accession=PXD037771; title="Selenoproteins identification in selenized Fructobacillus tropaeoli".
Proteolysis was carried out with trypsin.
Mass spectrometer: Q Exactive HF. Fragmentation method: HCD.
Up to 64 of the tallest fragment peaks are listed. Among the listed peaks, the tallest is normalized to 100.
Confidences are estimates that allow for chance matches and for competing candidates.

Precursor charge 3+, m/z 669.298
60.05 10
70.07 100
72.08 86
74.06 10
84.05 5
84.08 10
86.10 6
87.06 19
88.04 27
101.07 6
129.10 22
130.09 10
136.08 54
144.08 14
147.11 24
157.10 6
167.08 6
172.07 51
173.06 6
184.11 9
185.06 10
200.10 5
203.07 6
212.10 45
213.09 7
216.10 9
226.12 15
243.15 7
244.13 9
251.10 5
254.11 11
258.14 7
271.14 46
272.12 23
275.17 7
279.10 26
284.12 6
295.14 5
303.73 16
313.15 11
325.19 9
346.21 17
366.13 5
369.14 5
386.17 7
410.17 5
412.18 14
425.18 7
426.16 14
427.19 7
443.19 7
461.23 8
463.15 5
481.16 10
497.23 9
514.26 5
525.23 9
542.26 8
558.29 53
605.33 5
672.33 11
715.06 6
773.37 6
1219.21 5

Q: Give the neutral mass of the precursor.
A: Result 2004.872 Da; calc: (m/z − 1.00728) × 3.

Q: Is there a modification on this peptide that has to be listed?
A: No.

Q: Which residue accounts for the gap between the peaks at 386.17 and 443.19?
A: The interval measures 57.02 and matches glycine (G), residue mass 57.02.

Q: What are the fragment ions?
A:
y1+: 147.11
y1++: 74.06
y2+: 275.17
y3+: 346.21
y4+: 461.23
y5+: 558.29
y6+: 672.33
y7+: 773.37
b2+: 172.07
b3+: 271.14
b4+: 386.17
b5+: 443.19
b6+: 542.26
y1-H2O+: 129.10
y1-NH3+: 130.09
y2-NH3+: 258.14
b3-NH3+: 254.11
b4-NH3+: 369.14
b5-H2O+: 425.18
b5-NH3+: 426.16
b6-NH3+: 525.23
a1+: 87.06
a2+: 144.08
a3+: 243.15
a6+: 514.26
internal GV: 157.10
internal DG: 173.06
internal PN-CO: 184.11
internal DS-H2O: 185.06
internal AQ: 200.10
internal DS: 203.07
internal PN: 212.10
internal DP: 213.09
internal NT: 216.10
internal YD-CO: 251.10
internal GVD: 272.12
internal YD: 279.10
internal PDA: 284.12
internal PNT-H2O: 295.14
internal PNT: 313.15
internal YDS: 366.13
internal PDAQ: 412.18
internal PNTN: 427.19
internal YDSD: 481.16
imm. S: 60.05
imm. P: 70.07
imm. V: 72.08
imm. Q-NH3: 84.05
imm. K-NH3: 84.08
imm. D: 88.04
imm. Q: 101.07
imm. Y: 136.08

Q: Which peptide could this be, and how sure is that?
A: NGVDGVYDSDPNTNPDAQK (near certain, 99%)

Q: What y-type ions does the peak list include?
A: y1, y2, y3, y4, y5, y6 and y7.

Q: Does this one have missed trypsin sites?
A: No, none.

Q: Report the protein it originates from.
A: Uridylate kinase (pyrH, A0A3F3GXV0), residues 163 to 181.